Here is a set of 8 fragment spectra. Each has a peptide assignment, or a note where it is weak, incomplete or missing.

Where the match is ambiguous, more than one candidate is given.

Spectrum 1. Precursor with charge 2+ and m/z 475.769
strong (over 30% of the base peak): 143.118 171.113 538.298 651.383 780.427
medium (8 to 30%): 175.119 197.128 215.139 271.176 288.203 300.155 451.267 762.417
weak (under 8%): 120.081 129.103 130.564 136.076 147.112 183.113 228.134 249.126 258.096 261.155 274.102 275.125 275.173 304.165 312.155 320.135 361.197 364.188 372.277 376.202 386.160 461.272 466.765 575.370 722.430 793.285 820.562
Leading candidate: GLEISYIR (prob. 0.99)
What each peak is:
780.427 y6
538.298 y4
143.118 a2
651.383 y5
171.113 b2
300.155 b3
175.119 y1
762.417 y6-H2O
288.203 y2
451.267 y3
271.176 y2-NH3
136.076 imm(Y)
466.765 p-H2O^2
364.188 int ISY

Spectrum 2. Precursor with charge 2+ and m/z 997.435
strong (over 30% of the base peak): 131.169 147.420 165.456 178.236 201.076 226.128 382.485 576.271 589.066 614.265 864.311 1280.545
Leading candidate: SQFHNVSSQAESDANSER via the M+1 peak (prob. 0.60) / something else (prob. 0.40)
What each peak is:
614.265 b5
1280.545 y12
576.271 y5

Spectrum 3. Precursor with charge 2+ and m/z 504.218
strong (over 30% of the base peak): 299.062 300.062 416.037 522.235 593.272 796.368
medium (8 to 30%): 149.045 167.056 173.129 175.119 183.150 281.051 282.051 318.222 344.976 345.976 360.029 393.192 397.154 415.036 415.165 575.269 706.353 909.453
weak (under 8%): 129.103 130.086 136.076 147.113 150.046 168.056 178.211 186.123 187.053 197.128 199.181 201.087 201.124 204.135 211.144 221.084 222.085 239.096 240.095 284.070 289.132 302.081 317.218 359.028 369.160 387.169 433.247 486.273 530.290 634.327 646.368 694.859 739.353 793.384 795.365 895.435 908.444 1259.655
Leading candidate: C[Pyro-carbamidomethyl]ASLAESMR (prob. 0.75) / something else (prob. 0.25)
What each peak is:
593.272 y5
522.235 y4
393.192 y3
706.353 y6
397.154 b4-H2O
175.119 y1
415.165 b4
387.169 a4
302.081 b3
284.070 b3-H2O
793.384 y7
187.053 a2
289.132 y2-NH3

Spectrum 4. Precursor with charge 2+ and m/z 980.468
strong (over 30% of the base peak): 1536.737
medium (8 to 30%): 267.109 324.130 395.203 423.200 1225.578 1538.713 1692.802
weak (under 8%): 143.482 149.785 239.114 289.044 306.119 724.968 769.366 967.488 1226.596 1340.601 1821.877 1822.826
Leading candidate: HEGVPVDEEVVYGSWTR via the M+1 peak (prob. 0.99)
What each peak is:
1536.737 y13
423.200 b4
1692.802 y15
267.109 b2
395.203 a4
324.130 b3
1225.578 y10
1340.601 y11
239.114 a2
306.119 b3-H2O
769.366 y6
967.488 y8
1821.877 y16

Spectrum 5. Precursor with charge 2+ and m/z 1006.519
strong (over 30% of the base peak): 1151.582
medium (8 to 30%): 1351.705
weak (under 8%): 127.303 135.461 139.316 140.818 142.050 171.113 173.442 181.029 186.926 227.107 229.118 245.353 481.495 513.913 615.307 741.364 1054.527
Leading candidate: GLVENFSIPAELHERDGK via the M+1 peak (prob. 0.90)
What each peak is:
1151.582 y10
1351.705 y12
741.364 y6
1054.527 y9
229.118 int VE
171.113 b2

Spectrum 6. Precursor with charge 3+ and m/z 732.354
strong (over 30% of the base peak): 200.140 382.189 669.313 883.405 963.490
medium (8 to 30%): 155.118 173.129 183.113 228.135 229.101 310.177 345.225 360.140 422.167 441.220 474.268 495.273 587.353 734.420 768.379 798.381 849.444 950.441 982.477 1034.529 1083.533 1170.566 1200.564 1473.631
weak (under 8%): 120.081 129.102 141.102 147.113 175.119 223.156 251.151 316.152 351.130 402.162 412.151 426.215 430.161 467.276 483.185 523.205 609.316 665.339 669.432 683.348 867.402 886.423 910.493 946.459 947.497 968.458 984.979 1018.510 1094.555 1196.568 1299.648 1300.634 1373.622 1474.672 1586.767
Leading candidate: NLPFHITSN[Deamidated]STVDVPMMYK (prob. 0.95)
What each peak is:
669.313 y5
200.140 a2
883.405 y7
382.189 int PFH
768.379 y6
982.477 y8
310.177 y2
360.140 int PMM
228.135 b2
229.101 int PM
441.220 y3
495.273 int LPFH
1083.533 y9
1170.566 y10
147.113 y1
523.205 int PMMY
251.151 int HI
120.081 imm(F)
129.102 y1-H2O
609.316 b5
910.493 b8
316.152 int TVD
1196.568 b11-NH3
1586.767 y14
223.156 int HI-CO

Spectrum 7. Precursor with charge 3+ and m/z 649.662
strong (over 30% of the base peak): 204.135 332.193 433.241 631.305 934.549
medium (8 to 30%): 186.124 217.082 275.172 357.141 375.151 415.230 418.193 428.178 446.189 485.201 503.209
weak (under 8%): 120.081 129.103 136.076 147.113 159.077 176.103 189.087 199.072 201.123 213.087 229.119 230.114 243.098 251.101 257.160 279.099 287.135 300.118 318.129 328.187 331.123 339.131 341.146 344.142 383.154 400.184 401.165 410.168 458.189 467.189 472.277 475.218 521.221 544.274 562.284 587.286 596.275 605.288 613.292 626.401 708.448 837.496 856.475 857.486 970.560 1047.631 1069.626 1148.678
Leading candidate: YDENFETIPEGHLLLR via the M+1 peak (prob. 0.75) / something else (prob. 0.25)
What each peak is:
934.549 y8
136.076 imm(Y)
1148.678 y10
279.099 b2
708.448 y6
251.101 a2
837.496 y7
120.081 imm(F)
1047.631 y9

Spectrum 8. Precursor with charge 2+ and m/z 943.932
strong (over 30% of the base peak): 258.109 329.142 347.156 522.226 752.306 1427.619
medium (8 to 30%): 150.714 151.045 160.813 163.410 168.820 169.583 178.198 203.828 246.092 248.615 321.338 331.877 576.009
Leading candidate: SSTAISTDTGTLTEN[Deamidated]MEK (prob. 0.55) / something else (prob. 0.45)
What each peak is:
1427.619 y13
329.142 b4-H2O
347.156 b4
752.306 y6
258.109 b3-H2O
522.226 y4

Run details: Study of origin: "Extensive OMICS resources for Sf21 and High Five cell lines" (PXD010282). The study covers Spodoptera frugiperda and Trichoplusia ni. Protein digestion was performed with trypsin. Peaks come from MaxQuant's processed lists, in which most multiply charged fragments are given as 1+.